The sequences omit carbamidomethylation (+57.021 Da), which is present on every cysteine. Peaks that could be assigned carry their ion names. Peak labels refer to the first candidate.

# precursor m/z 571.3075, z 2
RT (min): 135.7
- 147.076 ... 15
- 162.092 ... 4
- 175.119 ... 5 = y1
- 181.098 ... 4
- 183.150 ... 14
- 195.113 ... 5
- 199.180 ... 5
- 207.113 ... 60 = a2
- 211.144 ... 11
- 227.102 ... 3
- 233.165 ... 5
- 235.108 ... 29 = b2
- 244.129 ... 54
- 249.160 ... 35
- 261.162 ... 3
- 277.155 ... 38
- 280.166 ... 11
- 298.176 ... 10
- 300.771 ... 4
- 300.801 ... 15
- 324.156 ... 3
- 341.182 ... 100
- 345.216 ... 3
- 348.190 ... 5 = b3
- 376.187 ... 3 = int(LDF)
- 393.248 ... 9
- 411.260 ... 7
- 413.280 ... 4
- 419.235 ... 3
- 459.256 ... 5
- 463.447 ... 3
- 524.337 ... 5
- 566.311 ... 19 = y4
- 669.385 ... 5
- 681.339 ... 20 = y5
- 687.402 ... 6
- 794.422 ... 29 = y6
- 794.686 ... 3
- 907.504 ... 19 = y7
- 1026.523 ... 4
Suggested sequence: SFILDFMLR [possible] / SFLLDFMLR [possible]
The sequence fits with Ile and with Leu.
Measured neutral mass: 1140.600 Da

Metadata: organism=Rattus norvegicus. Experimental condition: strain: Sprague-Dawley; material: liver; treatment: none (standard diet alone); dose: 0 mg/kg body weight; medium: standard diet; time: 12 weeks. Protease used: trypsin. MS2 spectra: HCD, acquired on Q Exactive.